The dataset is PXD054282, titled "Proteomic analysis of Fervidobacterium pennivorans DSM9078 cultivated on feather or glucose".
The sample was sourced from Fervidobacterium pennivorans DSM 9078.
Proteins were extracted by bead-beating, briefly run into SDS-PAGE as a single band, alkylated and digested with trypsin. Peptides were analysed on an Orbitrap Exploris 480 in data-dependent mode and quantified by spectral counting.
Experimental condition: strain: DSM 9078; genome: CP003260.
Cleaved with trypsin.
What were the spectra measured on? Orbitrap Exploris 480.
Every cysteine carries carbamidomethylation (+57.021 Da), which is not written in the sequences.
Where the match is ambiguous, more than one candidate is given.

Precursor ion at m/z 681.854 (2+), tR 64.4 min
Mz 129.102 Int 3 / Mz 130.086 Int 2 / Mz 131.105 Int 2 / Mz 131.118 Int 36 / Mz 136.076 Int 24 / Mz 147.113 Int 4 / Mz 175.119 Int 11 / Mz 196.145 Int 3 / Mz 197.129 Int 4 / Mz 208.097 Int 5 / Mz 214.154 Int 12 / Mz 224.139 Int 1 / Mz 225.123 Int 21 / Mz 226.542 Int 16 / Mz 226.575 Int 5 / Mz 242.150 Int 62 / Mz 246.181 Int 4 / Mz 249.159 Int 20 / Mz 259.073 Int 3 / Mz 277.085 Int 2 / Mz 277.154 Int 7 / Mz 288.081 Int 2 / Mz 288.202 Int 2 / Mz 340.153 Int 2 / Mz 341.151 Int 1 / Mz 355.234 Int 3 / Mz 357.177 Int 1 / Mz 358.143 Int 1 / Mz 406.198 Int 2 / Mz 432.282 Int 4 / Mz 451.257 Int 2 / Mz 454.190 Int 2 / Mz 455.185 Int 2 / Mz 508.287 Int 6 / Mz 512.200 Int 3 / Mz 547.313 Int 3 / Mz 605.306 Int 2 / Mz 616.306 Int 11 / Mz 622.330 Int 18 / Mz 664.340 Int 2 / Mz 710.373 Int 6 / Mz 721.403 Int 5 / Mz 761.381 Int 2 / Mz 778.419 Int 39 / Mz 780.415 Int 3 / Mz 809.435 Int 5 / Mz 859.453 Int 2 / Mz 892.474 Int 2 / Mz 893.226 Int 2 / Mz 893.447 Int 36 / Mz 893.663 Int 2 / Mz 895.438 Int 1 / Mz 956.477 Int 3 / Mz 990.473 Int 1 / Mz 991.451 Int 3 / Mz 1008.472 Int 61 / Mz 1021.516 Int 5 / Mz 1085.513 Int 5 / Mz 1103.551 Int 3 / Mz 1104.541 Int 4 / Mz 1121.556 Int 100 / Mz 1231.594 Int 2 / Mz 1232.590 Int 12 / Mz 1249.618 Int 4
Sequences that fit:
1) IQIDDGVNGYLR (secure, 99%)
Mods: none
Chemical formula: C59H95N17O20
Share of listed intensity explained: 76%
Cleavages seen: 10 of 11
Taxon: Fervidobacterium pennivorans
Measured neutral mass: 1361.693 Da
Ions assigned: 136.076 Imm-Y | 175.119 y1 | 214.154 a2 | 224.139 b2-18 | 225.123 b2-17 | 242.150 b2 | 249.159 int YL-28 | 277.154 int YL | 288.081 int DDG | 288.202 y2 | 355.234 b3 | 357.177 int QID | 508.287 y4 | 605.306 y5-17 | 616.306 y11-18^2 | 622.330 y5 | 721.403 y6 | 778.419 y7 | 893.447 y8 | 991.451 y9-17 | 1008.472 y9 | 1103.551 y10-18 | 1104.541 y10-17 | 1121.556 y10 | 1231.594 y11-18 | 1232.590 y11-17 | 1249.618 y11